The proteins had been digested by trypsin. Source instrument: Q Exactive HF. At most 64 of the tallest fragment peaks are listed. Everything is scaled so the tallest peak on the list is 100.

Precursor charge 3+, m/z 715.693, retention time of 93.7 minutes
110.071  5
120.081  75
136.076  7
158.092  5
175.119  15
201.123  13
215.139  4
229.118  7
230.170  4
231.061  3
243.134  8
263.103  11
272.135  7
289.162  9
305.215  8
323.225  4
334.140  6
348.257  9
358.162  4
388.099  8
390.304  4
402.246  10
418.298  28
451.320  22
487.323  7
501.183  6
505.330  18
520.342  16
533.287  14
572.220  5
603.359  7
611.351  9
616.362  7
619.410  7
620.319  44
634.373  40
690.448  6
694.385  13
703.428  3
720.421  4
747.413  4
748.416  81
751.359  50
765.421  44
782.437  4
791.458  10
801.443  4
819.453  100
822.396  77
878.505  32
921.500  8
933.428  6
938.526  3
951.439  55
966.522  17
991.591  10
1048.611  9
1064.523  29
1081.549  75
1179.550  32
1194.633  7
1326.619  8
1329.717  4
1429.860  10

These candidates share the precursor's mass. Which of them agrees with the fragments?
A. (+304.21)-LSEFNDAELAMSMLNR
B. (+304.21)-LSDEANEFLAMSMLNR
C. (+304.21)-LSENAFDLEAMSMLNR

(+304.21)-LSENAFDLEAMSMLNR, choice C.

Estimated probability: 99%
Annotation: 120.08 -> Imm-F | 158.09 -> y(1)-NH3 | 175.12 -> y(1) | 201.12 -> internal-DL-CO | 215.14 -> internal-LE-CO | 229.12 -> internal-DL | 243.13 -> internal-LE | 263.10 -> internal-FD | 272.14 -> y(2)-NH3 | 289.16 -> y(2) | 305.22 -> whole tag | 334.14 -> internal-AFD | 358.16 -> internal-DLE | 390.30 -> a(1) | 402.25 -> y(3) | 418.30 -> b(1) | 487.32 -> b(2)-H2O | 505.33 -> b(2) | 533.29 -> y(4) | 616.36 -> b(3)-H2O | 620.32 -> y(5) | 634.37 -> b(3) | 720.42 -> a(4) | 748.42 -> b(4) | 751.36 -> y(6) | 791.46 -> a(5) | 801.44 -> b(5)-H2O | 819.45 -> b(5) | 822.40 -> y(7) | 933.43 -> y(8)-H2O | 938.53 -> a(6) | 951.44 -> y(8) | 966.52 -> b(6) | 1064.52 -> y(9) | 1081.55 -> b(7) | 1179.55 -> y(10) | 1194.63 -> b(8) | 1326.62 -> y(11)